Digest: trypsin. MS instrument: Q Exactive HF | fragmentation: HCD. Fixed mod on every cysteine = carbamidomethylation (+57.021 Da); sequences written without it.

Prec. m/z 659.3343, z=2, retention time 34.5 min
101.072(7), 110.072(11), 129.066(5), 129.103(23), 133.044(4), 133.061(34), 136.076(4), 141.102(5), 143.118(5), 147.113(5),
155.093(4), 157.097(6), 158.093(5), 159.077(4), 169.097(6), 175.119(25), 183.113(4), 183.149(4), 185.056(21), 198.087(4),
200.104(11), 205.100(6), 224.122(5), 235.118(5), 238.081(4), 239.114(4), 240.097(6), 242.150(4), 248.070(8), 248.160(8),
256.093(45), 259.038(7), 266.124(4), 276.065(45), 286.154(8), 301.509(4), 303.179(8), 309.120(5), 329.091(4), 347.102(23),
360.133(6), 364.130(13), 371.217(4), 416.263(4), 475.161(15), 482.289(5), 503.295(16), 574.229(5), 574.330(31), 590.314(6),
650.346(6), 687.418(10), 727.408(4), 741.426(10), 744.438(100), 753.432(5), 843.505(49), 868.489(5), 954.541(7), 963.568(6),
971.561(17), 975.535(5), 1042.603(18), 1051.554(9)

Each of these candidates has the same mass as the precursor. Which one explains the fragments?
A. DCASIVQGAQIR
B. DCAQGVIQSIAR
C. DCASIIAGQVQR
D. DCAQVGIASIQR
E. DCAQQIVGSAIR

DCAQVGIASIQR, choice D.

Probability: 0.99
Peak identities:
imm. Q	101.072
internal VG-28	129.103
imm. C(cam)	133.044
internal VG	157.097
y1-17	158.093
internal AS	159.077
y1	175.119
internal AQ	200.104
internal IQ	242.150
a2	248.070
b2	276.065
y2-17	286.154
y2	303.179
b3-18	329.091
b3	347.102
internal CAQ	360.133
y3	416.263
b4	475.161
y4	503.295
b5	574.229
y5	574.330
y6	687.418
y7-17	727.408
y7	744.438
y8	843.505
y9-17	954.541
y9	971.561
y10	1042.603